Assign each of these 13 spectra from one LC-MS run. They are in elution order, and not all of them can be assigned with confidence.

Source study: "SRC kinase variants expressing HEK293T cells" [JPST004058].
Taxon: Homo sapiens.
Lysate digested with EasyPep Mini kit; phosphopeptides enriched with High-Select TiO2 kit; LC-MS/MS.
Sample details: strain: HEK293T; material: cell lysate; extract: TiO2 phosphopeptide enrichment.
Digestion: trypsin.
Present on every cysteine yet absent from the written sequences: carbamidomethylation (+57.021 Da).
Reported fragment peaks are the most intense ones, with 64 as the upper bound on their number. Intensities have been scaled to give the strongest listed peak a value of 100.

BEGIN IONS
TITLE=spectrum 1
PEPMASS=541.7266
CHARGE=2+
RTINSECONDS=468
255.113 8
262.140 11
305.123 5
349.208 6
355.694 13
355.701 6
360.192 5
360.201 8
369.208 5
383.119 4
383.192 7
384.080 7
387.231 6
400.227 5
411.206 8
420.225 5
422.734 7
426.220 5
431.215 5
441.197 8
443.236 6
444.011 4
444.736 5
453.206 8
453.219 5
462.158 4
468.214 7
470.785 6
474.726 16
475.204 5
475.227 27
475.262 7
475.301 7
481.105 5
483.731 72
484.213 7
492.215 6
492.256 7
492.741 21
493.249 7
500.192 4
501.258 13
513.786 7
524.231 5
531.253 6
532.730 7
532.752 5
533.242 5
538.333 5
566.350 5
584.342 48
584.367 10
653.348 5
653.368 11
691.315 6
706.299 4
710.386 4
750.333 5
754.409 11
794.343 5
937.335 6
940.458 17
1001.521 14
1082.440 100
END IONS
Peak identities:
- y2, 262.140
- y5, 584.342
- y8++, 484.213
- y6-H3PO4, 653.368
- y7-H3PO4, 754.409
- y8-H2O++, 475.204
- b4-H2O, 481.105
- parent-H3PO4++, 492.741
- parent, 1082.440
Peptide matches:
1) DDTS[Phospho]PPKDK | 0.95

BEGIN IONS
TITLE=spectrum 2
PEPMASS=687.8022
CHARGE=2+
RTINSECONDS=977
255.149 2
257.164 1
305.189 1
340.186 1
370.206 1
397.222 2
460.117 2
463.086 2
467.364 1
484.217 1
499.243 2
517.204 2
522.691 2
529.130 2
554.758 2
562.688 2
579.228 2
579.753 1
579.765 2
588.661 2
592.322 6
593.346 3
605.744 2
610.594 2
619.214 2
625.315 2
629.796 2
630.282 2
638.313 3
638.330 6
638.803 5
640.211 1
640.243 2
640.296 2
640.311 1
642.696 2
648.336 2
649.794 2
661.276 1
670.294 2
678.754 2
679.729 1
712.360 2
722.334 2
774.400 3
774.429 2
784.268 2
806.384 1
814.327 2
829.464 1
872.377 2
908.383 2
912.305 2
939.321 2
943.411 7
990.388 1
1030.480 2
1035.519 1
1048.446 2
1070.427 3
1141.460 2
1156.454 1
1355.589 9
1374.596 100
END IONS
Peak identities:
- y6, 592.322
- y10++, 579.765
- b3, 460.117
- b9, 1070.427
- b10, 1141.460
- y7-NH3, 712.360
- b4-H2O, 529.130
- b8-H2O, 939.321
- b11-H2O++, 605.744
- parent-H3PO4++, 638.803
- parent, 1374.596
Peptide matches:
1) SEY[Phospho]SVHSSLASK | 0.90

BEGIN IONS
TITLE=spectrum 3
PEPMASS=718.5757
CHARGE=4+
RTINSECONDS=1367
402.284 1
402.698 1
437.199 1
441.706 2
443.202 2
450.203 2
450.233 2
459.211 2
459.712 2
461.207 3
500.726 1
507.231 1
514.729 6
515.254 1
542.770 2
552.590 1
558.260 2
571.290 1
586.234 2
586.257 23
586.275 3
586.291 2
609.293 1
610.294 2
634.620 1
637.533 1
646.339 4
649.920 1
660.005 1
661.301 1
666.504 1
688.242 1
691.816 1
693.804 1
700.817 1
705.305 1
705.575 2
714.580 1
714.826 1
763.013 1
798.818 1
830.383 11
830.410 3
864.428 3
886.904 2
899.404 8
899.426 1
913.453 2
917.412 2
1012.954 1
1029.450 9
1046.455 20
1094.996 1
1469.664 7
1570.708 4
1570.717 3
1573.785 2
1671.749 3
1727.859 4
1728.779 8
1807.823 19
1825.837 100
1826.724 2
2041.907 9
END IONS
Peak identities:
- y6, 646.339
- y12++, 691.816
- y13, 1469.664
- y14, 1570.708
- y15, 1671.749
- y16, 1728.779
- y17, 1825.837
- y19, 2041.907
- y20++, 1094.996
- b6, 586.257
- b8, 830.383
- b9, 917.412
- b9++, 459.211
- b10, 1046.455
- y9-H3PO4++, 450.233
- y15-H3PO4, 1573.785
- y17-H3PO4, 1727.859
- y17-H2O, 1807.823
- y17-H3PO4++, 864.428
- y19-NH3++, 1012.954
- b9-H2O, 899.404
- b9-H2O++, 450.203
- b10-H2O++, 514.729
- a6, 558.260
Peptide matches:
1) RGEGDAPFSEPGTTSTQRPSS[Phospho]PETATK | 0.70
2) RGEGDAPFSEPGTTSTQRPS[Phospho]SPETATK | 0.10
3) none of these | 0.20
Same sequence; the site is what is uncertain.

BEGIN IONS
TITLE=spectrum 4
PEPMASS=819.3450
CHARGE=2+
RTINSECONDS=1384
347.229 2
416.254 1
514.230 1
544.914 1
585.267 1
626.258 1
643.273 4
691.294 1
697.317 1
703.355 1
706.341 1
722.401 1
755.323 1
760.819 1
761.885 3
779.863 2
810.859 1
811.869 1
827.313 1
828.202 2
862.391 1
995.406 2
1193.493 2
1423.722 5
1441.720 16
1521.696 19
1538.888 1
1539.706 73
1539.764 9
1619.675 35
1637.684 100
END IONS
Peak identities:
- y3, 347.229
- y4, 514.230
- y5, 643.273
- b9, 995.406
- y4-H3PO4, 416.254
- y7-H2O, 827.313
- y10-H3PO4++, 585.267
- b8-H2O, 862.391
- b11-H3PO4, 1193.493
- b13-H3PO4++, 697.317
- parent, 1637.684
Peptide matches:
1) EGALS[Phospho]RVSDES[Phospho]LSK | 0.45
2) EGALSRVS[Phospho]DES[Phospho]LSK | 0.40
3) none of these | 0.15
Same sequence; the site is what is uncertain.

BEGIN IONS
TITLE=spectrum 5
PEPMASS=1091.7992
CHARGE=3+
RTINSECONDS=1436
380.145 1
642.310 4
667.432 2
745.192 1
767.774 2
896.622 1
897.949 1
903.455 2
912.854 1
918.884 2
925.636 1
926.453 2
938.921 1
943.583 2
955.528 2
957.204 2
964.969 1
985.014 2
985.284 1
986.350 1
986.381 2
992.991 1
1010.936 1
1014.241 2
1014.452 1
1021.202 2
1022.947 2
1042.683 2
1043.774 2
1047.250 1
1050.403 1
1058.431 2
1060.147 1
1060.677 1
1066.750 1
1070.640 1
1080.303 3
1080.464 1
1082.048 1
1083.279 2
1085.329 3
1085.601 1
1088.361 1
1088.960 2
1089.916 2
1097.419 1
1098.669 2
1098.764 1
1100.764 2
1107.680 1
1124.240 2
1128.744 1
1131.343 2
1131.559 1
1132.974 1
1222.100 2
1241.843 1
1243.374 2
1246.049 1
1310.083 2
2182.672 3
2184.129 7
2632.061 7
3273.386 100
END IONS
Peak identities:
- y6, 642.310
- b24, 2632.061
- y16-H2O++, 912.854
- parent, 3273.386
Peptide matches:
1) ITETGAVKPTGECSGEQS[Phospho]PDTNYEPPGEDK | 0.25
2) ITETGAVKPTGECSGEQSPDTNY[Phospho]EPPGEDK | 0.20
3) ITETGAVKPTGECSGEQSPDT[Phospho]NYEPPGEDK | 0.05
4) none of these | 0.50
Same sequence; the site is what is uncertain.

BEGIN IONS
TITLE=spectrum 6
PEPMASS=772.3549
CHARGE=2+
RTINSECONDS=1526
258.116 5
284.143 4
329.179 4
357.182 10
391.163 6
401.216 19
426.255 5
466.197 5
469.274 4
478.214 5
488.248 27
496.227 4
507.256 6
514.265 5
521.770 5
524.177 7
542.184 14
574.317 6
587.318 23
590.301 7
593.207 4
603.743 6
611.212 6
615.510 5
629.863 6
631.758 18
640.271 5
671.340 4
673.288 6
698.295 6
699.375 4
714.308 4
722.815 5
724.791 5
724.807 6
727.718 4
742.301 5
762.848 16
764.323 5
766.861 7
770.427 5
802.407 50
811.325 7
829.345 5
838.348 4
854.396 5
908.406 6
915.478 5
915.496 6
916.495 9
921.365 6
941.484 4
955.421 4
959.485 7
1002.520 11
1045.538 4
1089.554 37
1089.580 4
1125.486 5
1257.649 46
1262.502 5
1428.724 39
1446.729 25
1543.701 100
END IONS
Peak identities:
- y3, 401.216
- y4, 488.248
- y5, 587.318
- y7, 802.407
- y8, 915.496
- y9, 1002.520
- y10, 1089.554
- b5, 542.184
- b7, 742.301
- b8, 829.345
- y12-H3PO4, 1257.649
- b4-H3PO4, 357.182
- b5-H2O, 524.177
- b6-H2O, 611.212
- b8-H2O, 811.325
- b11-H2O, 1125.486
- a7, 714.308
- parent, 1543.701
Peptide matches:
1) TSS[Phospho]VSSISQVSPER | 0.65
2) TS[Phospho]SVSSISQVSPER | 0.20
3) T[Phospho]SSVSSISQVSPER | 0.10
Same sequence; the site is what is uncertain.

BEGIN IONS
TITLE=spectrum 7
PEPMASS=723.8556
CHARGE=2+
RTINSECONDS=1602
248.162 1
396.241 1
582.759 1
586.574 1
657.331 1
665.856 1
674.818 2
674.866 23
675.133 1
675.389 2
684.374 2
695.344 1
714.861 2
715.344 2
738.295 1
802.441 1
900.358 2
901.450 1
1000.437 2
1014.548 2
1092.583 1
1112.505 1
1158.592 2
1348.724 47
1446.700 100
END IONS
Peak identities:
- y2, 248.162
- b7, 900.358
- b9, 1112.505
- b4-H3PO4, 396.241
- b8-H3PO4, 901.450
- b9-H3PO4, 1014.548
- parent-H3PO4++, 674.866
- parent-H2O++, 714.861
- parent-NH3++, 715.344
- parent, 1446.700
Peptide matches:
1) RLS[Phospho]GNEYVLSTK | 0.65
2) RLSGNEY[Phospho]VLSTK | 0.25
Same sequence; the site is what is uncertain.

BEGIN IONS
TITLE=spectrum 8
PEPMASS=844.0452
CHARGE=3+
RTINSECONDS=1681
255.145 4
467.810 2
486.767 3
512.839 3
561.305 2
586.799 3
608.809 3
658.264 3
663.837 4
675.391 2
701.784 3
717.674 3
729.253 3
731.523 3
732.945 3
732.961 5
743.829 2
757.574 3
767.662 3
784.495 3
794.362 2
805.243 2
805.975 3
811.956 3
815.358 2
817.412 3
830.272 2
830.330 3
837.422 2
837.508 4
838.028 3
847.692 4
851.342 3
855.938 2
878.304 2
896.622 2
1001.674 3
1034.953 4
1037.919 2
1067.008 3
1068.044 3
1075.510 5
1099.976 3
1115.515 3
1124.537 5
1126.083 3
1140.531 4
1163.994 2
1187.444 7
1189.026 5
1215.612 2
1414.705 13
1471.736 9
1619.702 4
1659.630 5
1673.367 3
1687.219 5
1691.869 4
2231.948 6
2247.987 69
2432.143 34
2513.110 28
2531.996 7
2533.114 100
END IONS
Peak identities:
- y11, 1187.444
- y12++, 658.264
- y13++, 701.784
- y15, 1659.630
- y15++, 830.330
- y21, 2247.987
- b13, 1215.612
- b15, 1414.705
- b16, 1471.736
- b21++, 1034.953
- b23++, 1163.994
- y21-H3PO4++, 1075.510
- b14-NH3++, 663.837
- parent-H2O+++, 838.028
Peptide matches:
1) GPGAPGLAHLQESQAGS[Phospho]DTDVEEGK | 0.50
2) GPGAPGLAHLQESQAGSDT[Phospho]DVEEGK | 0.40
Same sequence; the site is what is uncertain.

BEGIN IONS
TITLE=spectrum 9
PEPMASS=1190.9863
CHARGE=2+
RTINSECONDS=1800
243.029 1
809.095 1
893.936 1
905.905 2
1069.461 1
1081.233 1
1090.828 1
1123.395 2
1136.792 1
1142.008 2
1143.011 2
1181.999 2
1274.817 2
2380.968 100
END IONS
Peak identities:
- b10, 1123.395
- parent-H3PO4++, 1142.008
- parent-H2O++, 1181.999
- parent, 2380.968
Peptide matches:
1) RSS[Phospho]PDDGNDVSPYSLS[Phospho]PVSNK | 0.20
2) RSS[Phospho]PDDGNDVS[Phospho]PYSLSPVSNK | 0.10
3) RSS[Phospho]PDDGNDVSPYSLSPVS[Phospho]NK | 0.05
4) RS[Phospho]SPDDGNDVSPYSLS[Phospho]PVSNK | 0.05
5) none of these | 0.60
Same sequence; the site is what is uncertain.

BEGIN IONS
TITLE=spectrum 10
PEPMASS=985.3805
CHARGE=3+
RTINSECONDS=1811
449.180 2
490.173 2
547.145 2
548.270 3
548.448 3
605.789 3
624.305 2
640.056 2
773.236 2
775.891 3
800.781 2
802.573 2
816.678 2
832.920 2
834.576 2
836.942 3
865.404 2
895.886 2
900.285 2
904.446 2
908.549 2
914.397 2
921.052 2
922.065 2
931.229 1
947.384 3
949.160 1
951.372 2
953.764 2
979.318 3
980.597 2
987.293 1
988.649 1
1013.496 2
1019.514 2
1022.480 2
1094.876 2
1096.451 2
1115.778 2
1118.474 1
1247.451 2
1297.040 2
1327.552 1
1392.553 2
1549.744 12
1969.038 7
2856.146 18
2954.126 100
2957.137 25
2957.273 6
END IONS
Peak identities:
- y9++, 548.270
- y10++, 605.789
- y13, 1549.744
- y18++, 1096.451
- b4, 547.145
- y22-NH3++, 1297.040
- parent, 2954.126
Peptide matches:
1) TY[Phospho]SDTDSCS[Phospho]DIPLEDPDRPVHCSK | 0.10
2) T[Phospho]YSDTDSCS[Phospho]DIPLEDPDRPVHCSK | 0.10
3) TYS[Phospho]DTDSCS[Phospho]DIPLEDPDRPVHCSK | 0.10
4) TY[Phospho]SDTDS[Phospho]CSDIPLEDPDRPVHCSK | 0.10
5) none of these | 0.60
Same sequence; the site is what is uncertain.

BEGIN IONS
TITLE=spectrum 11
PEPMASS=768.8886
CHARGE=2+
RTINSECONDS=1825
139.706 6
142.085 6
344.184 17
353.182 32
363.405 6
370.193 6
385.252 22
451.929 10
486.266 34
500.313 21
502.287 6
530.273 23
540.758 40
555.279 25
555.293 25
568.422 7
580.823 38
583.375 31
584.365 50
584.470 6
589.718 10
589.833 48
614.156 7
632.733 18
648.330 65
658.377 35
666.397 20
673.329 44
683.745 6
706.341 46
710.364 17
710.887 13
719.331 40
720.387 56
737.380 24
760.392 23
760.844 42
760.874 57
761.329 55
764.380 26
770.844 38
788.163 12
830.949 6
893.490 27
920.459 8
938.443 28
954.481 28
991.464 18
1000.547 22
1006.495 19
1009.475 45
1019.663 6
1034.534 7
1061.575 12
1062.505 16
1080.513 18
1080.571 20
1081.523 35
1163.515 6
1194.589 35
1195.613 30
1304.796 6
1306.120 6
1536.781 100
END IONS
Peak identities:
- y3, 385.252
- y6, 764.380
- y8, 938.443
- y9, 1009.475
- y10, 1080.513
- y10++, 540.758
- b3, 344.184
- y6-H3PO4, 666.397
- y9-H2O, 991.464
- y10-H2O, 1062.505
- parent, 1536.781
Peptide matches:
1) IETIAASST[Phospho]PTPIR | 0.55
2) IETIAASSTPT[Phospho]PIR | 0.35
Same sequence; the site is what is uncertain.

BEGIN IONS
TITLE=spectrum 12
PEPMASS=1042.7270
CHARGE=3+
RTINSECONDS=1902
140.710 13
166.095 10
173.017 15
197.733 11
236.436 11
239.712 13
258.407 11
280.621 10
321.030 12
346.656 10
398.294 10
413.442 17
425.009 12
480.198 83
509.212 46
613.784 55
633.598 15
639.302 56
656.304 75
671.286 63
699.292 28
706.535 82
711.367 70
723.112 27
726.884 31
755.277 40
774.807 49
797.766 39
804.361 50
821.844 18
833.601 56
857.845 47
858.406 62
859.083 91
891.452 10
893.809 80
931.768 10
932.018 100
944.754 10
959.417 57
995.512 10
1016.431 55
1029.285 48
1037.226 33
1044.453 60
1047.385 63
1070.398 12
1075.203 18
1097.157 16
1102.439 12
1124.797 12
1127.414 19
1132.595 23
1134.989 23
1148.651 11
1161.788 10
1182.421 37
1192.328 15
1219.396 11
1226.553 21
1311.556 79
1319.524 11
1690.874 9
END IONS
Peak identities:
- y7++, 480.198
- y8, 1016.431
- y10, 1226.553
- y10++, 613.784
- y11++, 671.286
- y14++, 857.845
Peptide matches:
1) GDS[Phospho]GVDTQNSEGNADEEDPLGPNCYYDK | 0.20
2) GDSGVDTQNS[Phospho]EGNADEEDPLGPNCYYDK | 0.20
3) GDSGVDT[Phospho]QNSEGNADEEDPLGPNCYYDK | 0.15
4) none of these | 0.45
Same sequence; the site is what is uncertain.

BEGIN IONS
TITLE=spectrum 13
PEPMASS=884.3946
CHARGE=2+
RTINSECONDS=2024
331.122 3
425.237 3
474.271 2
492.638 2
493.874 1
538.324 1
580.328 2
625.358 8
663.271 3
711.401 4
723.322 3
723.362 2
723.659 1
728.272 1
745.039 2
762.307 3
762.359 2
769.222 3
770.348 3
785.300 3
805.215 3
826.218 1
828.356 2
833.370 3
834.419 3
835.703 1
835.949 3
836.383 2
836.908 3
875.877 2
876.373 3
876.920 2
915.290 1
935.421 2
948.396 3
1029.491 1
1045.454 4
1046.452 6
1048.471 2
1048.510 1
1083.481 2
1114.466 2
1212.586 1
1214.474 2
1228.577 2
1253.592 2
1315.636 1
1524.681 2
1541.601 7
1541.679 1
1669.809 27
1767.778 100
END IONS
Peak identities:
- y6, 833.370
- y7, 948.396
- y8, 1045.454
- y10++, 663.271
- y12, 1541.601
- b6, 723.322
- b8, 935.421
- y9-H3PO4, 1114.466
- y12-H2O++, 762.307
- b4-H2O, 425.237
- b5-H2O, 538.324
- b6-H3PO4, 625.358
- b13-H3PO4++, 762.359
- parent-NH3++, 875.877
- parent, 1767.778
- parent-NH3++ 13C, 876.373
Peptide matches:
1) LIESLS[Phospho]PDFCHQNK | 0.90
2) LIES[Phospho]LSPDFCHQNK | 0.05
Same sequence; the site is what is uncertain.